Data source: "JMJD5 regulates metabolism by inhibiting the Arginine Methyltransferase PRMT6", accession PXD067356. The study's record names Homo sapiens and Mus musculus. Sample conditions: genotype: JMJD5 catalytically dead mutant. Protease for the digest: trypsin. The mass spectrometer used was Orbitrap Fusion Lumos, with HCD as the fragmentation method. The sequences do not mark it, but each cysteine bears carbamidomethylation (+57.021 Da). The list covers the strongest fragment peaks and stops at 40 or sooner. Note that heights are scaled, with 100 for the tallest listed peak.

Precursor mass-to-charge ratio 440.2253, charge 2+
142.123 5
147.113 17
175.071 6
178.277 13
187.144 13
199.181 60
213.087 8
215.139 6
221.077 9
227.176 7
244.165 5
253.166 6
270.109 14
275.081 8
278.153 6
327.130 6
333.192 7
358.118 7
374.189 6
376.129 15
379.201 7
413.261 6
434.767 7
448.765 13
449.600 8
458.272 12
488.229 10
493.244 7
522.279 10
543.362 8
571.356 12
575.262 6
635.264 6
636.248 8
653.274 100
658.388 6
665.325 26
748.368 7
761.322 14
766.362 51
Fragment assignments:
147.113  y1
199.181  a2
227.176  b2
275.081  int. CN
278.153  y2
358.118  int. CNT-H2O
376.129  int. CNT
379.201  y3
493.244  y4
635.264  y5-H2O
636.248  y5-NH3
653.274  y5
766.362  y6
ID: LICNTMK
Estimated confidence: confident
Calculated monoisotopic mass: 878.4354 Da
Error: +0.7 ppm
Backbone bonds with an ion: 6 of 6
Precursor neutral mass: 878.436 Da